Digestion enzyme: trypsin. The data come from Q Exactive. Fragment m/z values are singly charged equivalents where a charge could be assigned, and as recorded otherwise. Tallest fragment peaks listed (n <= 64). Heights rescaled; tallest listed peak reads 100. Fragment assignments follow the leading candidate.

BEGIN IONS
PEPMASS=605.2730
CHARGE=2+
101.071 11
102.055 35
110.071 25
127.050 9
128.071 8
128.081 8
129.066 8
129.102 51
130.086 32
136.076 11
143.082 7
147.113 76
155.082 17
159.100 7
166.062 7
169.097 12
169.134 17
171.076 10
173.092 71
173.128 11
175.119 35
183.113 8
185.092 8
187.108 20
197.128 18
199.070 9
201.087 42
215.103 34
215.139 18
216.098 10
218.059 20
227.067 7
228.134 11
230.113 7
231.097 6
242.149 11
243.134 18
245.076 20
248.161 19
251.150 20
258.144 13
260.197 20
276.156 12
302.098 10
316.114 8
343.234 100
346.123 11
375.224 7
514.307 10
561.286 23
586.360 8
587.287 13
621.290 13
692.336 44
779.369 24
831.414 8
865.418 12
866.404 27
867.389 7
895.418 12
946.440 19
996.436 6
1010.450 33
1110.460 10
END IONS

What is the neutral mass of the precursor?
1208.531 Da. Working: subtract the proton mass 1.00728 from the m/z, then multiply by 2.

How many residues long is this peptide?
Peptide length = 10 residues.

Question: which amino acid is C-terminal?
Arginine, i.e. R.

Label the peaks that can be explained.
175.119 y1 +R | 692.336 y5 | 779.369 y6 +S | 866.404 y7 +S | 1110.460 y9 +DE | 215.103 b2 +VD | 187.108 a2 | 101.071 imm. Q | 102.055 imm. E | 136.076 imm. Y

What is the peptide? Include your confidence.
VDESSPEYQR
Probability correct: 99%

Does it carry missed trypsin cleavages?
No site was missed.

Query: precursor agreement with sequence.
That is an error of +0.4 ppm, since the calculated m/z is 605.2727.

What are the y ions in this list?
y1, y5, y6, y7 and y9.

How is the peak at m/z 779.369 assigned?
m/z: 779.369 | Ion: y6 | Description: the last 6 residues (SPEYQR), charge 1+